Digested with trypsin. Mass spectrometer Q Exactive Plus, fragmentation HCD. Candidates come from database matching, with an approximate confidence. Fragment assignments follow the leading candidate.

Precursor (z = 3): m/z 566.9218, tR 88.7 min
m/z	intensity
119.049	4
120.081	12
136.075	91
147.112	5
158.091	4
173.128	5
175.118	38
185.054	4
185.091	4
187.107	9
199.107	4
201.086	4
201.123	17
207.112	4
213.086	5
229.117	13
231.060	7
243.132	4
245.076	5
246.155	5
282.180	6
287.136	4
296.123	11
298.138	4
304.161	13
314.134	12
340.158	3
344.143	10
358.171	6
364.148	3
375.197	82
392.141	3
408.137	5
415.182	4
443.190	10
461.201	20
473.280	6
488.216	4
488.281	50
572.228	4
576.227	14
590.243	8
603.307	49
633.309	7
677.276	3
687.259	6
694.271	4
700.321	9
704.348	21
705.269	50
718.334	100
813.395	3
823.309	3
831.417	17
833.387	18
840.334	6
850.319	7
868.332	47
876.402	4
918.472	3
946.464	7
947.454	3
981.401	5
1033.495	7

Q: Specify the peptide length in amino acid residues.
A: 14 amino acid residues.

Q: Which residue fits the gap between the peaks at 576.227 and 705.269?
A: The gap comes to 129.042. The residue that fits is glutamate (E), residue mass 129.043.

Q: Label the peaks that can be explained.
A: 175.118 [y1 +R], 304.161 [y2 +E], 375.197 [y3 +A], 488.281 [y4 +I], 603.307 [y5 +D], 718.334 [y6 +D], 831.417 [y7 +L], 213.086 [b2 +DP], 314.134 [b3 +T], 461.201 [b4 +F], 576.227 [b5 +D], 705.269 [b6 +E], 868.332 [b7 +Y], 158.091 [y1-17], 287.136 [y2-17], 358.171 [y3-17], 700.321 [y6-18], 296.123 [b3-18], 443.190 [b4-18], 687.259 [b6-18], 850.319 [b7-18], 185.091 [a2], 677.276 [a6], 840.334 [a7], 199.107 [int PT], 201.086 [int AE], 201.123 [int LD-28], 229.117 [int LD], 231.060 [int DD], 245.076 [int DE], 344.143 [int LDD], 364.148 [int TFD], 392.141 [int FDE], 408.137 [int DEY], 415.182 [int DDIA], 590.243 [int PTFDE], 120.081 [immonium F], 136.075 [immonium Y]

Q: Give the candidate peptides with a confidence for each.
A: DPTFDEYLDDIAER (confident)

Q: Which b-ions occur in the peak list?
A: b2, b3, b4, b5, b6 and b7.

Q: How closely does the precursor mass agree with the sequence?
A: Calc. m/z 566.9213, error +0.9 ppm.

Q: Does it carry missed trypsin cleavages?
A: No.